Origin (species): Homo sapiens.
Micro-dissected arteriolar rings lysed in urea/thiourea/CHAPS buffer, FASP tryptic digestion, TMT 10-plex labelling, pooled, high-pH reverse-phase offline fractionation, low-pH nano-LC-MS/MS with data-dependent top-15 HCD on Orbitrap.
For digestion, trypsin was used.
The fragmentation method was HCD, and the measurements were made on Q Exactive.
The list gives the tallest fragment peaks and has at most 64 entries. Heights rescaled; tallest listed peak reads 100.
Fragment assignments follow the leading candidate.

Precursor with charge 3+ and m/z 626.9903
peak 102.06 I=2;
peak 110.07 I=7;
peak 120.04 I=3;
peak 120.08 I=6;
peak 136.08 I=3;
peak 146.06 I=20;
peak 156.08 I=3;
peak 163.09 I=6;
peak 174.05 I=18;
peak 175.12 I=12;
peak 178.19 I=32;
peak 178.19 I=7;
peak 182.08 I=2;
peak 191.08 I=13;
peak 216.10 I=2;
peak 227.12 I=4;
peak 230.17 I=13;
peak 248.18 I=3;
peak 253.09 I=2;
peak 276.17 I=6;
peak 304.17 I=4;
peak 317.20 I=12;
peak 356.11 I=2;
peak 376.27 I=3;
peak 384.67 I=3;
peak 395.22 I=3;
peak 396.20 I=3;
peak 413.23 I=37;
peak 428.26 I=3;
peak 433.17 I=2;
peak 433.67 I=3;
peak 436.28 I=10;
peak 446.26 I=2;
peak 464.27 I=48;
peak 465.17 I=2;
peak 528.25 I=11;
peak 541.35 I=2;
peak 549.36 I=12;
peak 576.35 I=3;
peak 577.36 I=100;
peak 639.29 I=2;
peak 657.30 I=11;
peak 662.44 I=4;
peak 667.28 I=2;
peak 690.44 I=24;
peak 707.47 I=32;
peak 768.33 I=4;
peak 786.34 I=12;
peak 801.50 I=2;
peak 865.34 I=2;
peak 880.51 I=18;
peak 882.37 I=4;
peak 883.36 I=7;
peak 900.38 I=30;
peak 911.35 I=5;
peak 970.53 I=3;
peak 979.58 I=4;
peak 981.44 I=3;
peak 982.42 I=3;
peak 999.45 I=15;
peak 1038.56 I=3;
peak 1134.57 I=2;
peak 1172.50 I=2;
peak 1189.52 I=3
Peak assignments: y(1) +R 175.12, y(2) +T 276.17, y(3) +H 413.23, y(4) +D 528.25, y(5) +E 657.30, y(6) +E 786.34, y(7) +N 900.38, y(8) +V 999.45, y(9) +W[+3.9949] 1189.52, b(1) +[+229.1629]-S 317.20, b(2) +F 464.27, b(3) +L 577.36, b(4) +I 690.44, b(5) +W[+3.9949] 880.51, b(6) +V 979.58, y(3)-H2O 395.22, y(3)-NH3 396.20, y(5)-H2O 639.29, y(6)-H2O 768.33, y(6)-H2O^2+ 384.67, y(7)-H2O 882.37, y(7)-NH3 883.36, y(8)-H2O 981.44, y(8)-NH3 982.42, y(9)-NH3 1172.50, b(2)-H2O 446.26, a(2) 436.28, a(3) 549.36, a(4) 662.44, int. DH 253.09, int. IW[+3.9949] 304.17, imm(E) 102.06, imm(H) 110.07, imm(F) 120.08, whole tag 230.17
Peptide call: [+229.1629]-SFLIW[+3.9949]VNEEDHTR 90%
Mods: a TMT 6/10/11-plex tag on the N-terminus and oxidation to kynurenine on W5
Share of listed intensity explained: 70%
Bonds covered: 12 of 12
Protein: Creatine kinase U-type, mitochondrial (CKMT1A, P12532)
Protein's organism: Homo sapiens
Stretches of unproven order: none